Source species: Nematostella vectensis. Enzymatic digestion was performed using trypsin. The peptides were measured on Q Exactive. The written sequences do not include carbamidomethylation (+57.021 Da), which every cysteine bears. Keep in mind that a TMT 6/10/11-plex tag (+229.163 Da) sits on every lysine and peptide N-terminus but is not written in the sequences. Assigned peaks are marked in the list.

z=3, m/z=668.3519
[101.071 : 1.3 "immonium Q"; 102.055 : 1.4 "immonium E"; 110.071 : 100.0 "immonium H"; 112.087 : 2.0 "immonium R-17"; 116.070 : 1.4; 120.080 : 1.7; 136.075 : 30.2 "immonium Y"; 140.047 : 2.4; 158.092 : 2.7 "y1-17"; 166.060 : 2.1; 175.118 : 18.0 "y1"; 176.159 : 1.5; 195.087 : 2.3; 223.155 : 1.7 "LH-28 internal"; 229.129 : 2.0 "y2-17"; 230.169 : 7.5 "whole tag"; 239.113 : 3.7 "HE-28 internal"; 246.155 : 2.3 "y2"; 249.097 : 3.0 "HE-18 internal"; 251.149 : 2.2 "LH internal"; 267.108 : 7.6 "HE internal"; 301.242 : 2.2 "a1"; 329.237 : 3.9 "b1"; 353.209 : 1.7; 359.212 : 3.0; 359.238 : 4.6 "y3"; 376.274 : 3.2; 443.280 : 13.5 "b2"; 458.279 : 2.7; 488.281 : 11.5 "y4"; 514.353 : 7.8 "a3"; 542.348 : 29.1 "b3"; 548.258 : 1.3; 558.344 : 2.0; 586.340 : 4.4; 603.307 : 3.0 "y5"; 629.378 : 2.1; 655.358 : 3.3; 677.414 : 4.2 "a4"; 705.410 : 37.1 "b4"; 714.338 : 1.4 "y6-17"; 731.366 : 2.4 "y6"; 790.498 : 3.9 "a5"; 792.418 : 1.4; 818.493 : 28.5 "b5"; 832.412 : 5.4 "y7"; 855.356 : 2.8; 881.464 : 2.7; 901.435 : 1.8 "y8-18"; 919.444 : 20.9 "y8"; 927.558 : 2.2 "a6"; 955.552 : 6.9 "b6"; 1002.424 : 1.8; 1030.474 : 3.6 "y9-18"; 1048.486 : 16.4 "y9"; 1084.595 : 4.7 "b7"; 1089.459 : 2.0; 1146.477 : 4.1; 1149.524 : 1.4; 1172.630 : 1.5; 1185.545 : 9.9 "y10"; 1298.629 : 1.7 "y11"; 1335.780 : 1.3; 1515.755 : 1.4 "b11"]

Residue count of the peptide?
15 amino acid residues.

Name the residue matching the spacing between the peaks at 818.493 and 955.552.
A gap of 137.059 fits histidine (H), residue mass 137.059.

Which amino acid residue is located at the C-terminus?
That is arginine (R).

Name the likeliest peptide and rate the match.
VNVYLHESTQDELAR
Confidence: 99%

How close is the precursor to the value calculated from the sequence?
With a calculated m/z of 668.3514, the error comes to +0.8 ppm.

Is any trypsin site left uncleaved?
None were missed.